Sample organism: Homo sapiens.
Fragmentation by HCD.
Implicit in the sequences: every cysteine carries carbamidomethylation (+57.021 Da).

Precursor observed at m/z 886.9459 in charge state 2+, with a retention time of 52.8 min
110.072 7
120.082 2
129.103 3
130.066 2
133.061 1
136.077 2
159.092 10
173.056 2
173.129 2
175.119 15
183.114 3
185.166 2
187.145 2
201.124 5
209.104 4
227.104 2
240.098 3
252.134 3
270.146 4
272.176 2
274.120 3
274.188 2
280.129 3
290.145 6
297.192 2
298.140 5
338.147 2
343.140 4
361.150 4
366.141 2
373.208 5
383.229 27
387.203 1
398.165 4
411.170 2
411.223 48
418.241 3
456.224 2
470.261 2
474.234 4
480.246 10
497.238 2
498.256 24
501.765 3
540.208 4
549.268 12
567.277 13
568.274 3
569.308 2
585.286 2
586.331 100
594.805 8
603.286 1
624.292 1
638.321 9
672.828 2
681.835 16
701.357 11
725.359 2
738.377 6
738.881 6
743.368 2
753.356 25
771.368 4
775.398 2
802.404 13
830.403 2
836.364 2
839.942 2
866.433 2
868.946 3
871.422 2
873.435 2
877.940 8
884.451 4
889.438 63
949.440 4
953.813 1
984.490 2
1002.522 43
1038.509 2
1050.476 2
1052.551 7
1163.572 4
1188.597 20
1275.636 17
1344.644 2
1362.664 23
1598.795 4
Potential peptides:
* [-17.0265]-QSVISSWLSTDPAKDR (prob. 0.99)
PTMs: cyclisation to pyroglutamate on the N-terminus; Precursor mass error: +1.8 ppm; From protein: Nucleoporin Nup43 (NUP43, Q8NFH3); Organism: Homo sapiens; Observed mass: 1771.877 Da; Residues the ladder does not order: Q1-V3, P12-A13
Assigned peaks:
y1	175.119
y2	290.145
y3	418.241
y5	586.331
y6	701.357
y7	802.404
y8	889.438
y9	1002.522
y9++	501.765
y10	1188.597
y10++	594.805
y11	1275.636
y11++	638.321
y12	1362.664
y12++	681.835
y13++	738.377
b3	298.140
b4	411.223
b5	498.256
b6	585.286
b7	771.368
b8	884.451
y5-NH3	569.308
y8-H2O	871.422
y12-H2O	1344.644
y12-H2O++	672.828
b3-H2O	280.129
b5-H2O	480.246
b6-H2O	567.277
b7-H2O	753.356
b8-H2O	866.433
a3	270.146
a4	383.229
a5	470.261
a7	743.368
p-H2O++	877.940
int IS-CO	173.129
int IS-H2O	183.114
int IS	201.124
int SW	274.120
int PAK	297.192
int SSW-H2O	343.140
int SSW	361.150
int SWL	387.203
int ISSW	474.234
imm(W)	159.092
y13++ isotope	738.881